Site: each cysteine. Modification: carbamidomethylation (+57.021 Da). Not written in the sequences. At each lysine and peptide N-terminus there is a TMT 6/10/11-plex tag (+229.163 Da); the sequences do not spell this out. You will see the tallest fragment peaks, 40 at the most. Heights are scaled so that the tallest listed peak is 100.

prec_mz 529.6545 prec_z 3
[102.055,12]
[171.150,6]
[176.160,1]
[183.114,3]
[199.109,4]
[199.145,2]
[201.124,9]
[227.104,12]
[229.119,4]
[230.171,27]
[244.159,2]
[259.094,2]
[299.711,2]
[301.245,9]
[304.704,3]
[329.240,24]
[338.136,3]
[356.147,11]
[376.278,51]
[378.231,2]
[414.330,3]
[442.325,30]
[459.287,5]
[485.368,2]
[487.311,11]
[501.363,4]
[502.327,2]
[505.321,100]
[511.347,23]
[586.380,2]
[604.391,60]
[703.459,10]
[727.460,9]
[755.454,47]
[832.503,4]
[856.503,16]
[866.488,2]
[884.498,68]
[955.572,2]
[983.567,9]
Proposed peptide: VISPEEVVEK
Conf.: 0.99
Mods: only the fixed ones | Elemental formula: C66[13C]8H125N13[15N]2O22 | Precursor error: +5.3 ppm | Intensity explained: 97% | Cleavages seen: 7 of 9 | Source protein: Peptidase M16 domain protein (Dhaf_3667, B8FQZ7) | Location: 367-376 | Taxon: Desulfitobacterium hafniense | Measured neutral mass: 1585.942 Da | Residues whose order the peaks leave open: S3-E5
Peaks accounted for: immonium E at 102.055; int(VV-CO) at 171.150; int(IS-H2O) at 183.114; int(PE-CO) at 199.109; int(VV) at 199.145; int(IS) at 201.124; int(PE) at 227.104; int(EV) at 229.119; whole tag at 230.171; y2-H2O++ at 244.159; int(EE) at 259.094; a1+ at 301.245; b1+ at 329.240; int(PEE-H2O) at 338.136; int(PEE) at 356.147; y1+ at 376.278; a2+ at 414.330; b2+ at 442.325; y2-H2O+ at 487.311; a3+ at 501.363; y2+ at 505.321; b3-H2O+ at 511.347; y3-H2O+ at 586.380; y3+ at 604.391; y4+ at 703.459; a5+ at 727.460; b5+ at 755.454; y5+ at 832.503; a6+ at 856.503; b6-H2O+ at 866.488; b6+ at 884.498; a7+ at 955.572; b7+ at 983.567

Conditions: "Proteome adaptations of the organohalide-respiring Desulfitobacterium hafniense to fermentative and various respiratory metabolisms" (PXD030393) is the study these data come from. Biological source: Desulfitobacterium hafniense DCB-2. The digest was prepared with trypsin. The spectra come from Orbitrap Fusion Lumos, and fragmentation was by HCD.